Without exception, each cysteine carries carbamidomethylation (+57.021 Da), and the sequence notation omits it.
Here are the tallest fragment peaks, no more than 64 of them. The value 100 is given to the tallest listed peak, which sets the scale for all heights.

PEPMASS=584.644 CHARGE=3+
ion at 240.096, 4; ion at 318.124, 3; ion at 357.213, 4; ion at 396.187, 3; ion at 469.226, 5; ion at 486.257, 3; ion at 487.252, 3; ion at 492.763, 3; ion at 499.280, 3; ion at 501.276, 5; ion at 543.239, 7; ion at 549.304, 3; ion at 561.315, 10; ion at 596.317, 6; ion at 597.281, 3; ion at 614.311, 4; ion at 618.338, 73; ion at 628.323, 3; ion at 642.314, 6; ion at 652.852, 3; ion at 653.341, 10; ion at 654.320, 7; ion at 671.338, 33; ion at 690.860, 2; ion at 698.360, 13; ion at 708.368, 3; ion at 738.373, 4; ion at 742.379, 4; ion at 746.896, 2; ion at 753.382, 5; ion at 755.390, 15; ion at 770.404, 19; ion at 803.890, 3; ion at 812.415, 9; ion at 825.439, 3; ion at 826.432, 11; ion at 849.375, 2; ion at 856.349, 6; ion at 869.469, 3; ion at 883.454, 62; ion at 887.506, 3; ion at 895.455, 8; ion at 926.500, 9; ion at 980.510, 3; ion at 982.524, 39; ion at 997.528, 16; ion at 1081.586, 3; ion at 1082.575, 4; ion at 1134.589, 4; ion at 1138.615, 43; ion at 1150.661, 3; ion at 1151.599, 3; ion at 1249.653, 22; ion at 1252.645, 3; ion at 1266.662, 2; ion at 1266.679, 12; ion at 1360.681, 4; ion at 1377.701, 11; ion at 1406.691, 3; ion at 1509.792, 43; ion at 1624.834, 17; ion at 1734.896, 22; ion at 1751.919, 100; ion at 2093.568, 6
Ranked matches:
1. KDLEQGVVGAHGLLCR: near certain
Elemental formula: C74H126N24O23S | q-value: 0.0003 | Measured neutral mass: 1750.910 Da | Residues the ladder does not order: D2-L3, L14-R16
Matched peaks:
precursor	1751.919
y5	618.338
y8	883.454
y11	1138.615
y9	982.524
b6	671.338
y12-NH3	1249.653
b7	770.404
b10	997.528
y6	755.390
y13^2+	698.360
y12	1266.679
y13-H2O	1377.701
y7	826.432
y4	561.315
b9	926.500
y15^2+	812.415
b6-NH3	654.320
b12^2+	596.317
b7-NH3	753.382
b4-NH3	469.226
y6-NH3	738.373
b5	614.311
b11	1134.589
b3	357.213
y10	1081.586
b8	869.469
b4	486.257
b10-NH3	980.510
b5-NH3	597.281
b13^2+	652.852
y15-NH3^2+	803.890
y2-NH3	318.124

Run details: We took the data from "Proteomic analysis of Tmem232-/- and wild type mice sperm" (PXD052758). The sample was prepared from Mus musculus. The sample: material: sperm from caudal epididymis; time: 8 weeks old; multiplexed genotypes: Tmem232 knockout and wild type. Enzyme used for proteolysis: trypsin. MS used: timsTOF Pro. These are deconvoluted peaks, so an ion of higher charge, the precursor included, can appear at its 1+ m/z.